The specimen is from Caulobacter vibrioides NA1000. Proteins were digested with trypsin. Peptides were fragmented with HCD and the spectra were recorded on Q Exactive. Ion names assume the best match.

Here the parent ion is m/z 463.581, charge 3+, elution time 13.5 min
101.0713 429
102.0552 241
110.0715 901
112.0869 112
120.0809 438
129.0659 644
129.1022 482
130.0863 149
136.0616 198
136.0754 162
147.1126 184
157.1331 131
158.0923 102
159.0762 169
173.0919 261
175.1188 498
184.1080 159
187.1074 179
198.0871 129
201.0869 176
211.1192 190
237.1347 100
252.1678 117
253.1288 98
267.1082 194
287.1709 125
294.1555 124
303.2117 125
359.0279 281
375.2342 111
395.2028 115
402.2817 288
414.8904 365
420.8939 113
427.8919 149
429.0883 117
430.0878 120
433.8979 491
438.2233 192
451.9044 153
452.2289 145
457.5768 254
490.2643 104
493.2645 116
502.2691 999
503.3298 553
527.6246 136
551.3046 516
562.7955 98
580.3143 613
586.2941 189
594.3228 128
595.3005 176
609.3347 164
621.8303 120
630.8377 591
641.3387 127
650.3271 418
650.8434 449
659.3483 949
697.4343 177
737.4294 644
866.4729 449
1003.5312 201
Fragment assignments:
147.1126  y1
303.2117  y2
402.2817  y3
503.3298  y4
252.1678  y4²⁺
737.4294  y6
866.4729  y7
1003.5312  y8
502.2691  y8²⁺
580.3143  y10²⁺
630.8377  y11²⁺
420.8939  y11³⁺
659.3483  y12²⁺
129.0659  b2
129.1022  y1-H2O
130.0863  y1-NH3
493.2645  y8-H2O²⁺
621.8303  y11-H2O²⁺
253.1288  b6-H2O²⁺
101.0713  a2
457.5768  p-H2O³⁺
159.0762  int(GT)
237.1347  int(VH)
267.1082  int(HE)
294.1555  int(GVH)
395.2028  int(TGVH)
102.0552  imm(E)
110.0715  imm(H)
112.0869  imm(R-NH3)
120.0809  imm(F)
Candidate: AGTGVHESFTVRK
How sure: 99%
PTMs: none; Calculated monoisotopic mass: 1387.7208 Da; Backbone bonds with an ion: 10 of 12; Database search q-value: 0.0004; Source protein: Large ribosomal subunit protein bL19 (rplS, P58167); Protein's organism: Caulobacter vibrioides; Residues the ladder does not order: G4-V5, S8-F9